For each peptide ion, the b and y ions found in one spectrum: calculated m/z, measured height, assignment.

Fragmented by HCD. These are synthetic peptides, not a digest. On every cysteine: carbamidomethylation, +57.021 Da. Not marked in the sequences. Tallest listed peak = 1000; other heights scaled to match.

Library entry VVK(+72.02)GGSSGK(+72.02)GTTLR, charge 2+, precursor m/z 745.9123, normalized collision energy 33
175.119 <110> "y1"
199.144 <74> "b2"
288.203 <29> "y2"
389.251 <35> "y3"
399.260 <115> "b3"
456.282 <12> "b4"
490.298 <23> "y4"
513.303 <15> "b5"
547.320 <152> "y5"
646.844 <118> "y12²⁺"
747.436 <30> "y6"
804.457 <137> "y7"
891.489 <167> "y8"
978.521 <111> "y9"
1035.543 <249> "y10"
1092.564 <1000> "y11"
1292.680 <300> "y12"

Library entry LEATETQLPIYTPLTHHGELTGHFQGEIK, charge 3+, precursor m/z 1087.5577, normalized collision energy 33
147.113 <27> "y1"
243.134 <227> "b2"
260.197 <64> "y2"
314.171 <145> "b3"
415.219 <57> "b4"
446.261 <131> "y4"
544.261 <68> "b5"
574.320 <43> "y5"
721.388 <81> "y6"
773.368 <81> "b7"
858.447 <68> "y7"
886.452 <44> "b8"
915.468 <115> "y8"
950.987 <269> "y17²⁺"
1001.511 <155> "y18²⁺"
1002.015 <52> "b18²⁺"
1016.516 <57> "y9"
1083.042 <140> "y19²⁺"
1129.600 <55> "y10"
1139.584 <60> "y20²⁺"
1188.111 <1000> "y21²⁺"
1244.653 <140> "y22²⁺"
1315.664 <161> "y12"
1359.206 <54> "y24²⁺"
1452.723 <182> "y13"
1589.782 <69> "y14"
1690.830 <61> "y15"
1900.966 <108> "y17"

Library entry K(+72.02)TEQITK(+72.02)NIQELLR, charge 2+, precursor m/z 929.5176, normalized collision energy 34
175.119 <289> "y1"
288.203 <135> "y2"
302.171 <337> "b2"
401.287 <120> "y3"
431.214 <141> "b3"
530.330 <115> "y4"
559.272 <234> "b4"
658.388 <205> "y5"
672.356 <67> "b5"
771.472 <122> "y6"
773.404 <22> "b6"
885.515 <383> "y7"
1085.631 <353> "y8"
1186.679 <1000> "y9"
1299.763 <436> "y10"
1427.822 <186> "y11"
1556.864 <193> "y12"
1657.912 <91> "y13"

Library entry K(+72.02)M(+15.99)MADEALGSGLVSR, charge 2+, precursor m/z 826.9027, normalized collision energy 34
175.119 <339> "y1"
262.151 <150> "y2"
348.159 <427> "b2"
361.219 <102> "y3"
479.199 <182> "b3"
531.325 <115> "y5"
618.357 <94> "y6"
665.263 <49> "b5"
675.378 <602> "y7"
788.462 <354> "y8"
859.500 <418> "y9"
865.343 <60> "b7"
988.542 <416> "y10"
1103.569 <518> "y11"
1174.606 <549> "y12"
1305.647 <1000> "y13"
1452.682 <41> "y14"

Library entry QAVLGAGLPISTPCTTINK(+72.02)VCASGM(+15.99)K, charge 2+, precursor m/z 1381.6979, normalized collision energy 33
200.103 <285> "b2"
299.171 <1000> "b3"
469.277 <330> "b5"
597.336 <412> "b7"

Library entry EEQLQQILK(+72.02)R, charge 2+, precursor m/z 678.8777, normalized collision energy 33
175.119 <472> "y1"
259.092 <87> "b2"
375.235 <332> "y2"
387.151 <299> "b3"
429.264 <19> "y6²⁺"
488.319 <500> "y3"
500.235 <55> "b4"
601.403 <438> "y4"
628.294 <24> "b5"
729.462 <812> "y5"
857.520 <1000> "y6"
970.604 <579> "y7"
1098.663 <191> "y8"

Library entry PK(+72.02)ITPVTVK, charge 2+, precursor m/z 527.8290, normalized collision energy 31
147.113 <849> "y1"
246.181 <351> "y2"
298.176 <1000> "b2"
305.184 <74> "b5²⁺"
347.229 <249> "y3"
354.718 <23> "b6²⁺"
405.242 <78> "b7²⁺"
411.260 <405> "b3"
446.297 <25> "y4"
479.303 <126> "y8²⁺"
512.308 <472> "b4"
543.350 <358> "y5"
609.361 <65> "b5"
644.398 <305> "y6"
708.429 <168> "b6"
757.482 <705> "y7"
809.477 <163> "b7"
908.545 <84> "b8"
957.598 <329> "y8"

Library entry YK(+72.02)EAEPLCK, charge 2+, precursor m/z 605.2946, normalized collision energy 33
147.113 <1000> "y1"
364.187 <244> "b2"
423.705 <173> "y7²⁺"
493.229 <103> "b3"
1063.476 <194> "b8"

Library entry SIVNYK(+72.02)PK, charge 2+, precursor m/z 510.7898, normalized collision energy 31
147.113 <152> "y1"
201.123 <1000> "b2"
244.166 <415> "y2"
300.192 <70> "b3"
361.198 <9> "y5²⁺"
410.732 <7> "y6²⁺"
444.282 <181> "y3"
577.298 <88> "b5"
607.345 <175> "y4"
721.388 <474> "y5"
820.456 <756> "y6"

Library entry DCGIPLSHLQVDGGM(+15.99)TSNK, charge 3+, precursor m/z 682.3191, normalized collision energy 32
131.081 <17> "y2²⁺"
147.113 <169> "y1"
225.121 <6> "y4²⁺"
261.156 <126> "y2"
333.086 <459> "b3"
348.188 <110> "y3"
413.174 <35> "y8²⁺"
440.703 <2> "b8²⁺"
446.170 <11> "b4"
449.235 <41> "y4"
561.274 <5> "b10²⁺"
583.280 <28> "y11²⁺"
596.271 <20> "y5"
651.809 <36> "y12²⁺"
653.292 <69> "y6"
656.307 <12> "b6"
668.322 <8> "b12²⁺"
695.325 <112> "y13²⁺"
710.314 <121> "y7"
743.339 <16> "b7"
751.867 <31> "y14²⁺"
800.393 <1000> "y15²⁺"
825.341 <122> "y8"
856.935 <20> "y16²⁺"
885.446 <164> "y17²⁺"
924.409 <128> "y9"
949.922 <4> "b18²⁺"
993.482 <6> "b9"
1052.468 <140> "y10"
1121.541 <5> "b10"
1165.552 <132> "y11"
1302.611 <12> "y12"
1389.643 <35> "y13"
1599.780 <2> "y15"

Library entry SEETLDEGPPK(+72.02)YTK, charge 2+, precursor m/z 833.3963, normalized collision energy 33
147.113 <73> "y1"
217.082 <717> "b2"
248.160 <137> "y2"
346.124 <285> "b3"
411.224 <201> "y3"
447.172 <209> "b4"
560.256 <35> "b5"
611.340 <49> "y4"
675.283 <39> "b6"
708.393 <208> "y5"
805.445 <854> "y6"
862.467 <1000> "y7"
991.509 <403> "y8"
1106.536 <969> "y9"
1219.620 <349> "y10"
1320.668 <238> "y11"
1449.711 <69> "y12"

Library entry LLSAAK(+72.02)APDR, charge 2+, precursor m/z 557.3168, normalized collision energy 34
175.119 <154> "y1"
227.175 <154> "b2"
290.146 <8> "y2"
314.207 <42> "b3"
329.680 <16> "y5²⁺"
364.221 <7> "b7²⁺"
365.198 <30> "y6²⁺"
385.245 <11> "b4"
387.199 <121> "y3"
400.717 <12> "y7²⁺"
444.233 <5> "y8²⁺"
456.282 <7> "b5"
458.236 <226> "y4"
500.775 <3> "y9²⁺"
658.352 <199> "y5"
727.435 <22> "b7"
729.389 <271> "y6"
800.426 <189> "y7"
887.458 <1000> "y8"
1000.542 <76> "y9"

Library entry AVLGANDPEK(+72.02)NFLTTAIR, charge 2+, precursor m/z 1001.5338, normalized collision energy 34
171.113 <182> "b2"
175.119 <289> "y1"
288.203 <58> "y2"
341.218 <71> "b4"
359.240 <63> "y3"
460.288 <93> "y4"
561.336 <186> "y5"
674.420 <107> "y6"
681.375 <134> "y11²⁺"
821.488 <168> "y7"
935.531 <275> "y8"
1135.647 <207> "y9"
1264.690 <77> "y10"
1361.742 <1000> "y11"
1476.769 <131> "y12"
1590.812 <150> "y13"
1718.871 <89> "y15"